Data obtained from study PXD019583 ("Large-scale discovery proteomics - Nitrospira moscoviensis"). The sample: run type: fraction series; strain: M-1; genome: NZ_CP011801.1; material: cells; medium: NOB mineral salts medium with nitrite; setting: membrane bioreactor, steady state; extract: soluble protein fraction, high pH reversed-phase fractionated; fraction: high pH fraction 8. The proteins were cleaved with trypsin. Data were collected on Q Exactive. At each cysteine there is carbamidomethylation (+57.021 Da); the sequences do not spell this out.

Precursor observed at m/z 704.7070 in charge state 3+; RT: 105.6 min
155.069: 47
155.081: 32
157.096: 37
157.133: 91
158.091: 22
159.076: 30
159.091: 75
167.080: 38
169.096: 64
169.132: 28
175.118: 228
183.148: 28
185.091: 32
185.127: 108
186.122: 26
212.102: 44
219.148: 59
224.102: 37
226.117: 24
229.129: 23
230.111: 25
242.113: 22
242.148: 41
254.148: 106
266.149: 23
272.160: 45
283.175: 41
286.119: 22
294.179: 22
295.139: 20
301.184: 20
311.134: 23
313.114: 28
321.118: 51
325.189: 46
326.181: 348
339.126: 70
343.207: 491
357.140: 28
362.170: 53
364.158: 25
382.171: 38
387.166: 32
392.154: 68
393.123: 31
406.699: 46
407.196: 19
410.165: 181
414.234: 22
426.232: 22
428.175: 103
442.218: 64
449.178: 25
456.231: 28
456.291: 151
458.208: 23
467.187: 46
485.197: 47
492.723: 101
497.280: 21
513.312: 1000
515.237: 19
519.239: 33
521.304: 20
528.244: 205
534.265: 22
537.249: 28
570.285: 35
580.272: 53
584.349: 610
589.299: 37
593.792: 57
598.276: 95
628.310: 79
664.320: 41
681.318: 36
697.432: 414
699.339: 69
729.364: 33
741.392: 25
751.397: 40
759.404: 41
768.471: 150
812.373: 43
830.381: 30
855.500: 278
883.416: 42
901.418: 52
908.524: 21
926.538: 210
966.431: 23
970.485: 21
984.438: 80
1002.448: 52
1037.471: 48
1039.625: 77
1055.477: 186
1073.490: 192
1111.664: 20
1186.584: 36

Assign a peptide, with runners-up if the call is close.
DGPSAGITMATAIASALAGIPAR
Certainty: high

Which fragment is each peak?
513.31 y5, 584.35 y6, 343.21 y3, 697.43 y7, 326.18 y3-17, 855.50 y9, 175.12 y1, 926.54 y10, 1073.49 b12, 1055.48 b12-18, 410.17 b5-18, 456.29 y4, 768.47 y8, 185.13 int AI, 254.15 int GIT-18, 428.18 b5, 598.28 b7, 157.13 int AI-28, 984.44 b11-18, 1039.63 y11, 339.13 b4-18, 169.10 int PA, 580.27 b7-18, 1002.45 b11, 485.20 b6, 467.19 b6-18, 272.16 int GIT, 212.10 int ASA-18, 242.15 int AGI, 167.08 int PS-18, 157.10 int PS-28, 681.32 b8-18, 570.29 a7, 185.09 int PS, 155.08 int GP, 159.08 int SA, 357.14 b4, 230.11 int ASA, 229.13 y2-17, 158.09 y1-17, 426.23 int PSAGI, 242.11 a3, 908.52 y10-18

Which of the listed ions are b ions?
b4, b5, b6, b7, b11 and b12.

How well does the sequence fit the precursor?
The m/z calculates to 704.7088, so the error is -2.5 ppm.